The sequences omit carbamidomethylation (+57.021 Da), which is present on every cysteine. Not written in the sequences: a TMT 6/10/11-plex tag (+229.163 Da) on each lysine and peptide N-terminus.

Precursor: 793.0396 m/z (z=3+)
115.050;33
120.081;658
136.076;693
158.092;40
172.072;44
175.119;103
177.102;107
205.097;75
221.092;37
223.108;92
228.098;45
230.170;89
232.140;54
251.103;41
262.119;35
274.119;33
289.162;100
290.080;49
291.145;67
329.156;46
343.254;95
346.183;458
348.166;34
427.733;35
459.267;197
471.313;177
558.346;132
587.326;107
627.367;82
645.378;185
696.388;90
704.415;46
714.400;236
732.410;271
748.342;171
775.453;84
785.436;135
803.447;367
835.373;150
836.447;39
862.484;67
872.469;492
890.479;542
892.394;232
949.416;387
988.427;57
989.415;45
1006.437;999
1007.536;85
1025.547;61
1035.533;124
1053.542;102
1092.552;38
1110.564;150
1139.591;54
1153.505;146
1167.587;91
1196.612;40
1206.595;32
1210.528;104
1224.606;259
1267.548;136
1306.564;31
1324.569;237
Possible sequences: {"LQSSSASYGGGFGGGSCQ(deam)LGGGR": 0.98}
PTMs: deamidation on Q18
Chemical formula: C95[13C]4H154N29[15N]O36S
Theoretical neutral mass: 2376.0967 Da
Mass error: +0.1 ppm
Cleavages seen: 21 of 22
Protein: Keratin, type I cytoskeletal 13 (KRT13, P13646)
Ion assignments: 115.050 internal GG | 120.081 immonium F | 136.076 immonium Y | 158.092 y(1)-17 | 172.072 internal GGG | 175.119 y(1) | 177.102 internal GF-28 | 205.097 internal GF | 221.092 internal YG | 223.108 internal SY-28 | 230.170 tag ion | 232.140 y(2) | 251.103 internal SY | 262.119 internal GGF | 289.162 y(3) | 290.080 internal CQ(deam) | 329.156 y(4)-17 | 343.254 b(1) | 346.183 y(4) | 459.267 y(5) | 471.313 b(2) | 558.346 b(3) | 627.367 b(4)-18 | 645.378 b(4) | 704.415 a(5) | 714.400 b(5)-18 | 732.410 b(5) | 748.342 y(7) | 775.453 a(6) | 785.436 b(6)-18 | 803.447 b(6) | 835.373 y(8) | 862.484 a(7) | 872.469 b(7)-18 | 890.479 b(7) | 892.394 y(9) | 949.416 y(10) | 988.427 y(11)-18 | 989.415 y(11)-17 | 1006.437 y(11) | 1025.547 a(8) | 1035.533 b(8)-18 | 1053.542 b(8) | 1092.552 b(9)-18 | 1110.564 b(9) | 1139.591 a(10) | 1153.505 y(12) | 1167.587 b(10) | 1196.612 a(11) | 1206.595 b(11)-18 | 1210.528 y(13) | 1224.606 b(11) | 1267.548 y(14) | 1306.564 y(15)-18 | 1324.569 y(15)

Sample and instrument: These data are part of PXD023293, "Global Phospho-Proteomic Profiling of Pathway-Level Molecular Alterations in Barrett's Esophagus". Derived from Homo sapiens. Experimental condition: material: esophageal biopsy; multiplexed: Barrett's esophagus, paired adjacent normal and non-Barrett's control biopsies. For digestion, trypsin was used. The peptides were measured on Q Exactive HF-X. The software merged each recognised isotope cluster into one peak at charge 1.